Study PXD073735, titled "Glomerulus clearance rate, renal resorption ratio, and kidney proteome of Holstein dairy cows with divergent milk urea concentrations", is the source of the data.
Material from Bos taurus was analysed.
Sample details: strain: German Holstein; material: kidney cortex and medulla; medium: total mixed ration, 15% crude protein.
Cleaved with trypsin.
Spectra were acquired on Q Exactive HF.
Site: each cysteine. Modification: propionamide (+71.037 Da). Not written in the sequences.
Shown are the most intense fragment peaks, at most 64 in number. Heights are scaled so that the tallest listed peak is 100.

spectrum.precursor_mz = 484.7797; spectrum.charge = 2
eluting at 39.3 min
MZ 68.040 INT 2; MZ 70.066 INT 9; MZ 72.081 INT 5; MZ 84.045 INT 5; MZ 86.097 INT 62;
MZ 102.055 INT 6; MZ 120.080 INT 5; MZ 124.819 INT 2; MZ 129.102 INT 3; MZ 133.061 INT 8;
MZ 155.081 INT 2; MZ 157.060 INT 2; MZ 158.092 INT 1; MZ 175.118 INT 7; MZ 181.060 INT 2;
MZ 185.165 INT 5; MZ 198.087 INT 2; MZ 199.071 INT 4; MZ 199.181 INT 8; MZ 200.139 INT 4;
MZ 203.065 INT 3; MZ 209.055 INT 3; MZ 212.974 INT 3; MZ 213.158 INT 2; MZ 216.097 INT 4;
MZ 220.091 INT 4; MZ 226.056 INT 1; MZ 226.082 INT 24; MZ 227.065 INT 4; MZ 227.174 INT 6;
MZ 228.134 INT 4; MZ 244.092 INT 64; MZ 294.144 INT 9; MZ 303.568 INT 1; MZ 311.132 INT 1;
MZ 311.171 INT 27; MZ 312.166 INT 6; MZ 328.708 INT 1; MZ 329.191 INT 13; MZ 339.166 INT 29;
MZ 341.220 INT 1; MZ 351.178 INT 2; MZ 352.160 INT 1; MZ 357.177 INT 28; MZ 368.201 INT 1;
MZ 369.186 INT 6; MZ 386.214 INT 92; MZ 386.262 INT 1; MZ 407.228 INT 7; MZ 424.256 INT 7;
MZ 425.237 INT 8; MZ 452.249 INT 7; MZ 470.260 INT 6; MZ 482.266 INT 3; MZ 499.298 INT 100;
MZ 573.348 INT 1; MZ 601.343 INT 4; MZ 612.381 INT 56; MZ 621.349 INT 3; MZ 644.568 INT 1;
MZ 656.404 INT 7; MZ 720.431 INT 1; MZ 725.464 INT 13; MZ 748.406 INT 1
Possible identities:
#1 ENIILGPGR (prob. 0.99)
Mass error: -0.2 ppm
Intensity explained: 80%
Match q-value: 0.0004
Precursor neutral mass: 967.545 Da
Order taken from the database: E1-N2, P7-G8
Identified fragments:
175.118: y1 +R
329.191: y3 +PG
386.214: y4 +G
499.298: y5 +L
612.381: y6 +I
725.464: y7 +I
244.092: b2 +EN
357.177: b3 +I
470.260: b4 +I
158.092: y1-NH3
312.166: y3-NH3
368.201: y4-H2O
369.186: y4-NH3
482.266: y5-NH3
226.082: b2-H2O
227.065: b2-NH3
339.166: b3-H2O
452.249: b4-H2O
102.055: a1
216.097: a2
155.081: int GP
199.181: int II-CO
200.139: int NI-CO
227.174: int II
228.134: int NI
341.220: int NII
70.066: Imm-P
84.045: Imm-E-H2O
86.097: Imm-L/I